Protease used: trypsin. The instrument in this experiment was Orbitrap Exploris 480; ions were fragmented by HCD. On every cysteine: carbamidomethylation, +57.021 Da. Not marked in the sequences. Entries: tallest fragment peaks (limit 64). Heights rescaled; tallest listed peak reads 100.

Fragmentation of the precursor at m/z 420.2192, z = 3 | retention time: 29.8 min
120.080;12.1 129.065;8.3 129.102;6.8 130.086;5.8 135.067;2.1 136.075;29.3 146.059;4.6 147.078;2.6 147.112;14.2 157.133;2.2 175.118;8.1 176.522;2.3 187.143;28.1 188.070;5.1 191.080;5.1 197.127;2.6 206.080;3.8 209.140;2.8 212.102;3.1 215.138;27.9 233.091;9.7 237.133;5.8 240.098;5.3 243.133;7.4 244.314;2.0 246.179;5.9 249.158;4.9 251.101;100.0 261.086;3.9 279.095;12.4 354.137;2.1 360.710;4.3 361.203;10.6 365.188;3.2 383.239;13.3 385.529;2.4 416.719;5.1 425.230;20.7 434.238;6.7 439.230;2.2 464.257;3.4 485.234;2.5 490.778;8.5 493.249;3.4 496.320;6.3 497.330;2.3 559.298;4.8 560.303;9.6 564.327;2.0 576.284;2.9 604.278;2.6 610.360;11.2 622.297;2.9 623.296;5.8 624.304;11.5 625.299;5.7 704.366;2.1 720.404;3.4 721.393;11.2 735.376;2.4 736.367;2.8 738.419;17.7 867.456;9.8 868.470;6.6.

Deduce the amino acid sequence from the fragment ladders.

Precursor at m/z 420.2192 and 3+, hence neutral mass 1257.636 Da.

y ladder, read from the C-terminal end, beginning with water plus a proton (19.018):
y1 147.112: +128.094 = K
y2 246.179: +99.067 = V
y3 383.239: +137.060 = H
y4 496.320: +113.081 = L/I
y5 610.360: +114.040 = N
y6 738.419: +128.059 = Q
y7 867.456: +129.037 = E
Subtracting the last y ion from MH+: 391.19 = unidentified residues

Sequence with mass gaps: <391.19>EQNLHVK. Any L could be I.

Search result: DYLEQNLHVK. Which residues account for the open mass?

DYL weighs 391.174, for the gap of 391.19.
Peptide mass: 1257.635 Da (calculated).

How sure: confident
Interpreted peaks:
147.112  y(1)
246.179  y(2)
383.239  y(3)
496.320  y(4)
610.360  y(5)
738.419  y(6)
867.456  y(7)
434.238  y(7)++
490.778  y(8)++
279.095  b(2)
129.102  y(1)-H2O
130.086  y(1)-NH3
721.393  y(6)-NH3
361.203  y(6)-NH3++
425.230  y(7)-H2O++
261.086  b(2)-H2O
251.101  a(2)
209.140  int(HV-CO)
215.138  int(LE-CO)
237.133  int(HV)
243.133  int(LE)
365.188  int(NLH)
464.257  int(NLHV)
485.234  int(LEQN)
493.249  int(QNLH)
136.075  imm Y